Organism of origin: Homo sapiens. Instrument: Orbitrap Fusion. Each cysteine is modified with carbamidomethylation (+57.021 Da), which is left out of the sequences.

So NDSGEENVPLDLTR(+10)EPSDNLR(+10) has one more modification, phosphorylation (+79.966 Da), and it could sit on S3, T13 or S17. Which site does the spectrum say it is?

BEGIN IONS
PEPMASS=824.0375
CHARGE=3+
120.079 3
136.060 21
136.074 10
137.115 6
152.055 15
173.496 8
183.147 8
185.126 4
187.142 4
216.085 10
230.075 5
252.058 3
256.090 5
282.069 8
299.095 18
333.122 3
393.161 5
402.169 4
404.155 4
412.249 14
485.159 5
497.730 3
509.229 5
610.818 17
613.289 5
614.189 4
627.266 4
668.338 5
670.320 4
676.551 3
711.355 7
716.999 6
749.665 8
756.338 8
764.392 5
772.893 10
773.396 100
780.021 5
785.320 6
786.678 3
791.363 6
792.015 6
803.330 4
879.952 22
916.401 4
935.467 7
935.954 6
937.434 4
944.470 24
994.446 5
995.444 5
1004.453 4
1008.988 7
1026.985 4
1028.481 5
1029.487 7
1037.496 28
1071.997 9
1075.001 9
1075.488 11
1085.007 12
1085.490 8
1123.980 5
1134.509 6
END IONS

S3 carries the modification: NDS(ph)GEENVPLDLTR(+10)EPSDNLR(+10). y13++ at 773.396, y16++ at 944.470 and y18++ at 1037.496 will fit S3 but will not fit T13. The observation of y13++ at 773.396, y16++ at 944.470 and y18++ at 1037.496 is consistent with S3 and inconsistent with S17.

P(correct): 0.99
Assigned peaks:
  185.126 y1
  230.075 b2
  299.095 b3-H3PO4
  412.249 y3
  485.159 b5-H3PO4
  610.818 y10++
  614.189 b6-H3PO4
  668.338 y11++
  711.355 y6
  764.392 y13-H2O++
  773.396 y13++
  791.363 precursor-H3PO4+++
  879.952 y15++
  935.467 y16-H2O++
  935.954 y16-NH3++
  944.470 y16++
  1008.988 y17++
  1028.481 y18-H2O++
  1037.496 y18++
  1071.997 y19-H3PO4++